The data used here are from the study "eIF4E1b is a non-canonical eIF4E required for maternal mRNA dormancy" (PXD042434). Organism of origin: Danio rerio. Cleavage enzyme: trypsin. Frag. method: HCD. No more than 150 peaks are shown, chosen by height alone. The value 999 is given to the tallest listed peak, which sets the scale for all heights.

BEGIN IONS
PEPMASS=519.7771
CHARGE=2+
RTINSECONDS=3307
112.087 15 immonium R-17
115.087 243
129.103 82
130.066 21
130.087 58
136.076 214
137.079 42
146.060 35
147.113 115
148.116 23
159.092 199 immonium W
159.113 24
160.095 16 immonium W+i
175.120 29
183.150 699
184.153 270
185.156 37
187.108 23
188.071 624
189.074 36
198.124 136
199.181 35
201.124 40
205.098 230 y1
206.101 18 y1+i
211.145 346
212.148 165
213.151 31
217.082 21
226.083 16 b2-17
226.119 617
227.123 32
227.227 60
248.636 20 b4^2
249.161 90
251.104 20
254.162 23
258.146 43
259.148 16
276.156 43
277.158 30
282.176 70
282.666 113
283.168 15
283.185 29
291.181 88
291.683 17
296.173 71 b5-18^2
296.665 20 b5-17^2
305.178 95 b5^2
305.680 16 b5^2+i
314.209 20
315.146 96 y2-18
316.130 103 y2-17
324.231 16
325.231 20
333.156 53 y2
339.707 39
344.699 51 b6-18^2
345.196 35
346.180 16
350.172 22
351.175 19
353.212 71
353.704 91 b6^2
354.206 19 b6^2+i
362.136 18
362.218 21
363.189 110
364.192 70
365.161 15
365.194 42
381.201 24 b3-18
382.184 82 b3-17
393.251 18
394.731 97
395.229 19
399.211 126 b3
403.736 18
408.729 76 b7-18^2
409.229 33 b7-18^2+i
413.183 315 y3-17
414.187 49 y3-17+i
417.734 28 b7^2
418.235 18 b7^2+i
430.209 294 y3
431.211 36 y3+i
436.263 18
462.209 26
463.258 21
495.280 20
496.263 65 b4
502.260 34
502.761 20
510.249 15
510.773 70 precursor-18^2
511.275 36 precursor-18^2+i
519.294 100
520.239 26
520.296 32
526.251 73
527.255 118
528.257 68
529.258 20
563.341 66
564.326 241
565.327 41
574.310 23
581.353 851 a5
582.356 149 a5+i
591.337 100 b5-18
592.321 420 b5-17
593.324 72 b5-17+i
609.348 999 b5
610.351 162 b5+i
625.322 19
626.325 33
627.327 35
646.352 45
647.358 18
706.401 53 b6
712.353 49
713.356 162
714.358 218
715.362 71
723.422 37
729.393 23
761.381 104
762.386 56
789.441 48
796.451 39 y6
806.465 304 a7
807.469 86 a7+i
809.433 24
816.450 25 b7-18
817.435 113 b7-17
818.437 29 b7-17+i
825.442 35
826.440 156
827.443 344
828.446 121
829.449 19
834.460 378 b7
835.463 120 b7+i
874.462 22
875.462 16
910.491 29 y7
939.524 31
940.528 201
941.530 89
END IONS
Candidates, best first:
#1 QNRPIPQW (near certain)
Modified residues: none
Molecular formula: C47H71N15O12
Monoisotopic mass: 1037.5407 Da
Error: -1.0 ppm
Explained intensity: 43%
Backbone bonds with an ion: 7 of 7
Taxon: Danio rerio
Observed mass: 1037.540 Da
Cleavage: one end was not made by the enzyme
Order not shown by the fragments: none